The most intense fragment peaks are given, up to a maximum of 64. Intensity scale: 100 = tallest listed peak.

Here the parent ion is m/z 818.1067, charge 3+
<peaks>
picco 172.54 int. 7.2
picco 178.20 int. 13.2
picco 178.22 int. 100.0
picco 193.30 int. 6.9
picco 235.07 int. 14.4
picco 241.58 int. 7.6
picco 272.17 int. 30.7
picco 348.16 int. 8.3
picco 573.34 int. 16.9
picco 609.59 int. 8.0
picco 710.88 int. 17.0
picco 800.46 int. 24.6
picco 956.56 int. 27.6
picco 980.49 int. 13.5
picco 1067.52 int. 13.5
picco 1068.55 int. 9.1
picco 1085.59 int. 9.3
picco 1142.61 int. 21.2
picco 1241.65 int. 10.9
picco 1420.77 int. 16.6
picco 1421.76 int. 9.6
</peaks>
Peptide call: EENVK(gg)AALIEVGEGVNLSTIPR, probability 90%
Elemental formula: C105H178N30O37 | Error: +0.6 ppm | Explained intensity: 36% | Cleavages seen: 6 of 21 | Source protein: Paraneoplastic antigen-like protein 8A (PNMA8A, Q86V59) | Location: 63-84 | Organism: Homo sapiens | Order taken from the database: E1-V11, G14-V15, N16-L17, S18-I20, P21-R22
Peak annotations:
272.17 y2
573.34 y5
800.46 y7
956.56 y9
1068.55 y10-NH3
1085.59 y10
1142.61 y11

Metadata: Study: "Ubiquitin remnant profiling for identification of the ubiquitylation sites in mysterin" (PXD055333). Species: Homo sapiens. Digestion enzyme: trypsin. Spectra from Orbitrap Fusion Lumos, fragmentation method HCD.